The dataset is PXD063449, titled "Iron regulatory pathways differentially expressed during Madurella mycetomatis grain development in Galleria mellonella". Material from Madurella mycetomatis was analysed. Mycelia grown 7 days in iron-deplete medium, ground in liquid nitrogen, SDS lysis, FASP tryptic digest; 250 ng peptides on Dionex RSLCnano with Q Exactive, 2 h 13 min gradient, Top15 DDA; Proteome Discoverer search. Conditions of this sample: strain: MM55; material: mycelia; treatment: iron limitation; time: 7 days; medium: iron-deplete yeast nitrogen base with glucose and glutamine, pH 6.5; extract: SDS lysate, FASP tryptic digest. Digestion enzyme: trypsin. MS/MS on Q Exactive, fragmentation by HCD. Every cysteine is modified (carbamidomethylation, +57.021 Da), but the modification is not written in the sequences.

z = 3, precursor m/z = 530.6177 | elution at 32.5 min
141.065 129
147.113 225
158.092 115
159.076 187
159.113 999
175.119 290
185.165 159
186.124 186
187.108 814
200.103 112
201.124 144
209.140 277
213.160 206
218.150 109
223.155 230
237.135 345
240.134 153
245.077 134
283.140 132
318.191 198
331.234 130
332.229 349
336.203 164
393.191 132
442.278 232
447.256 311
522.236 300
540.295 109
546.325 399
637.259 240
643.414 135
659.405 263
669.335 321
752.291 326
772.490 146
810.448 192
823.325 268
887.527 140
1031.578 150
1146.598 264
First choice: GTVSVDGSDLIVN(deam)GKK
Probability: 0.99
Close rivals: none found
Chemical formula: C67H116N18O26 | Monoisotopic mass: 1588.8308 Da | Precursor mass error: +0.3 ppm | Bond coverage: 10 of 15 | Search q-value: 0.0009 | Protein match: Glyceraldehyde-3-phosphate dehydrogenase (MMYC01_202119, G0Z838) | Protein positions: 57-72
Ions assigned:
b2-H2O: 141.065
y1: 147.113
b2: 159.076
b3-H2O: 240.134
y3: 332.229
y4: 447.256
y5: 546.325
y6: 659.405
y7: 772.490
y8: 887.527
y10: 1031.578
y11: 1146.598